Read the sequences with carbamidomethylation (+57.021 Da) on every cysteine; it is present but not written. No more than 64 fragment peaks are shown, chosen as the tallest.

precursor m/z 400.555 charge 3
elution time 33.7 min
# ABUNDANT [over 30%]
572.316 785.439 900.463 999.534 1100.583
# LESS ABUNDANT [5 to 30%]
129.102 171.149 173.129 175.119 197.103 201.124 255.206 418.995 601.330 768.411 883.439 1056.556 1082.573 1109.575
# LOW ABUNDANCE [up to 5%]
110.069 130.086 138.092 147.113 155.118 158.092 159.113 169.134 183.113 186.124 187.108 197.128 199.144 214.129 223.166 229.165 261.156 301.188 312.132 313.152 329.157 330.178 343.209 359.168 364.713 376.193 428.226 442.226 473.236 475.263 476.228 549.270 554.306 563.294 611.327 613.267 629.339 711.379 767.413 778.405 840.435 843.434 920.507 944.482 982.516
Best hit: VTVDGRPVSGGR
Est. probability: 0.99
Could also be: nothing close
Modifications: none; Chemical formula: C49H86N18O17; Monoisotopic mass: 1198.6418 Da; Share of listed intensity explained: 78%; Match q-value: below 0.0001; Neutral mass: 1198.643 Da; Order not shown by the fragments: S9-G11
Peak assignments: 785.439 -> y8+; 1100.583 -> y11+; 572.316 -> y6+; 900.463 -> y9+; 999.534 -> y10+; 173.129 -> a2+; 883.439 -> y9-NH3+; 175.119 -> y1+; 768.411 -> y8-NH3+; 201.124 -> b2+; 1082.573 -> y11-H2O+; 376.193 -> y4+; 159.113 -> int. VS-CO; 183.113 -> b2-H2O+; 214.129 -> y2-H2O+; 158.092 -> y1-NH3+; 428.226 -> int. VDGR; 982.516 -> y10-NH3+; 329.157 -> int. DGR; 359.168 -> y4-NH3+; 197.128 -> int. PV; 475.263 -> y5+; 187.108 -> int. VS; 169.134 -> int. PV-CO; 554.306 -> y6-H2O+; 364.713 -> y7++; 442.226 -> y9-NH3++

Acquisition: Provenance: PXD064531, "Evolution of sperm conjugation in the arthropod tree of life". Recorded for this sample: organism: Cuerna striata; material: spermatostyles (pooled from several males); extract: SDS-PAGE gel slice, in-gel tryptic digest; fraction: gel slice 2. Digest: trypsin. Acquired on Orbitrap Fusion Lumos.